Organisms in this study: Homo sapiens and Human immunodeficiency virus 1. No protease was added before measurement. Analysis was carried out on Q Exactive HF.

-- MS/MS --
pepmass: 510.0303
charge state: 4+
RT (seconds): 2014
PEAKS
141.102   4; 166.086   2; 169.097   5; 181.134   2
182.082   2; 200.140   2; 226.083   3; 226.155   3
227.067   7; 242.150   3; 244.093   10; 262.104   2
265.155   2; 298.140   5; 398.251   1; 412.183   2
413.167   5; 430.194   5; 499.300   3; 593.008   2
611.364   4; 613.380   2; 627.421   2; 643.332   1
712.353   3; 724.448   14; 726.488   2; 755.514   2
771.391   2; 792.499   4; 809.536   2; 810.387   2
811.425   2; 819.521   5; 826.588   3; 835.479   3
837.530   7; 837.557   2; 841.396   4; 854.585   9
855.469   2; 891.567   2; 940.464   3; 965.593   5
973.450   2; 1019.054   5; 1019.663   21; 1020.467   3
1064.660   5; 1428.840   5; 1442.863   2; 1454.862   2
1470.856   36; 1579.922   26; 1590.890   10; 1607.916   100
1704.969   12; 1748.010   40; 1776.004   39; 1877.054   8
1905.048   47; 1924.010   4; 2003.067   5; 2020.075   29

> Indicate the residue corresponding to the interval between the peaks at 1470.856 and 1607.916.
The separation is 137.060, consistent with histidine (H) at residue mass 137.059.

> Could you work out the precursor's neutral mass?
2036.092 Da, found by subtracting 1.00728 from the m/z and multiplying the difference by 4.

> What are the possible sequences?
IQRTPKIQVYSRHPAEN, probability 99%

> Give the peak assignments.
1607.916 (b(13)), 1905.048 (b(16)), 1748.010 (a(15)), 1776.004 (b(15)), 1470.856 (b(12)), 1579.922 (a(13)), 724.448 (b(6)), 1704.969 (b(14)), 1590.890 (b(13)-NH3), 244.093 (y(2)-H2O), 1877.054 (a(16)), 837.530 (b(7)), 819.521 (b(7)-H2O), 169.097 (int(PA)), 430.194 (y(4)), 298.140 (int(PAE)), 965.593 (b(8)), 1019.054 (precursor²⁺), 413.167 (y(4)-NH3), 1064.660 (b(9)), 141.102 (int(PA-CO)), 1924.010 (y(16)), 226.155 (int(PK)), 242.150 (b(2)), 499.300 (b(4)), 262.104 (y(2)), 811.425 (y(14)-H2O²⁺), 809.536 (a(7)), 1442.863 (a(12)), 973.450 (y(8)), 412.183 (y(4)-H2O), 810.387 (y(7)), 398.251 (b(3))

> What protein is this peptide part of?
Beta-2-microglobulin (B2M, P61769, Homo sapiens), residues 21 to 37.

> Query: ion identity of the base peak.
m/z 1607.916: b(13), the first 13 residues (IQRTPKIQVYSRH), charge 1+.